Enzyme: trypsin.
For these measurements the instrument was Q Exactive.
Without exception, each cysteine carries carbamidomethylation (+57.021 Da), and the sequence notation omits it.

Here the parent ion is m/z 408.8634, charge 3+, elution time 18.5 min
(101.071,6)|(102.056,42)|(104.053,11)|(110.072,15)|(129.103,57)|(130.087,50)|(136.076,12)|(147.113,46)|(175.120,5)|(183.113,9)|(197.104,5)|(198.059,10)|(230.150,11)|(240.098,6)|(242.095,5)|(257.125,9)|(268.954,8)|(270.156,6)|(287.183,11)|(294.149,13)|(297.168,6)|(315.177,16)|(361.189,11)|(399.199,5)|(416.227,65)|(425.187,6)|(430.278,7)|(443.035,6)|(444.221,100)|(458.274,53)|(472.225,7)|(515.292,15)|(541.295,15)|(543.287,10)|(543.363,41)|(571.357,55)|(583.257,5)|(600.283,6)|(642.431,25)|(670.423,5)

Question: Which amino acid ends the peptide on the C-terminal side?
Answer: K, that is, lysine.

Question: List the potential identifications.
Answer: RGTEVEQMM[+15.9949]K (0.95)

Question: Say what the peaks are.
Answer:
m/z 101.071: imm. Q
m/z 102.056: imm. E
m/z 104.053: imm. M
m/z 129.103: y1-H2O+
m/z 130.087: y1-NH3+
m/z 147.113: y1+
m/z 197.104: b2-NH3+
m/z 230.150: y2-CH4SO+
m/z 287.183: a3+
m/z 294.149: y2+
m/z 297.168: b3-H2O+
m/z 315.177: b3+
m/z 361.189: y3-CH4SO+
m/z 416.227: a4+
m/z 425.187: y3+
m/z 444.221: b4+
m/z 515.292: a5+
m/z 543.287: b5+